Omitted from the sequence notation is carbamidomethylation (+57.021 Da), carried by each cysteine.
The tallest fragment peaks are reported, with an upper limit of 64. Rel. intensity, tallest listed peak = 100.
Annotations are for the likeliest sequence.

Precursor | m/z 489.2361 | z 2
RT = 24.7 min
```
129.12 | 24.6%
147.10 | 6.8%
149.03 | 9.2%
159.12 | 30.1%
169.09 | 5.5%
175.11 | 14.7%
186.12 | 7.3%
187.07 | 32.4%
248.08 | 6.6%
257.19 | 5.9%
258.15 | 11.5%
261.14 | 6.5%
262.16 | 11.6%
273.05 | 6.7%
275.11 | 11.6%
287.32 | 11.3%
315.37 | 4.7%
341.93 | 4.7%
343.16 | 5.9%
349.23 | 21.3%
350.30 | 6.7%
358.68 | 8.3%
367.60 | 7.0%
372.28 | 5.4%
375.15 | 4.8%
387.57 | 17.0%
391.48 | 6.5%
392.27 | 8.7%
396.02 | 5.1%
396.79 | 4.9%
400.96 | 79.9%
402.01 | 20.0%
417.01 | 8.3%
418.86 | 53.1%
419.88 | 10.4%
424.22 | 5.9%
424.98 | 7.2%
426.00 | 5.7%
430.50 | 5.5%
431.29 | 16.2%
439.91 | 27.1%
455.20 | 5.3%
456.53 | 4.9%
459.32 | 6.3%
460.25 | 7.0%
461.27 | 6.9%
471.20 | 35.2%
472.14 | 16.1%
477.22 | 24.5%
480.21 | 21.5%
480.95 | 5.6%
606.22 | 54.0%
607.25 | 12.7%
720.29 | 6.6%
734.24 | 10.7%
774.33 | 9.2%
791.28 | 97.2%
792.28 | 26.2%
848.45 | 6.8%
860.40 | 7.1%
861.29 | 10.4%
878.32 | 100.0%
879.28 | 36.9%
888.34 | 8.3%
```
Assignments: 878.32 y8; 791.28 y7; 606.22 y5; 879.28 y8 isotope; 187.07 b2; 159.12 a2; 439.91 y8++; 792.28 y7 isotope; 477.22 y4; 480.21 precursor-H2O++; 349.23 y3; 175.11 y1; 607.25 y5 isotope; 262.16 y2; 734.24 y6; 774.33 y7-NH3; 860.40 y8-H2O; 460.25 y4-NH3; 350.30 y3 isotope; 169.09 b2-H2O; 372.28 b4
Suggested sequence: VSGQEQSSR
Probability correct: 0.99
Monoisotopic mass: 976.4574 Da | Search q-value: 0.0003 | Protein's organism: Mus musculus | Precursor neutral mass: 976.458 Da

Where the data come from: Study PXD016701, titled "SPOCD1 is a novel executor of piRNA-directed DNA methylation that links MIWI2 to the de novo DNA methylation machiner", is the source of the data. The sample originates from Mus musculus. Experimental condition: material: foetal testis; time: embryonic day 16.5; genotype: Spocd1 HA-tagged (Spocd1HA/+); treatment: benzonase; extract: anti-HA immunoprecipitation. Digest: trypsin. Instrument: Orbitrap Fusion Lumos; fragmentation: HCD. Fragments were measured at unit resolution, so match them within 0.5 m/z.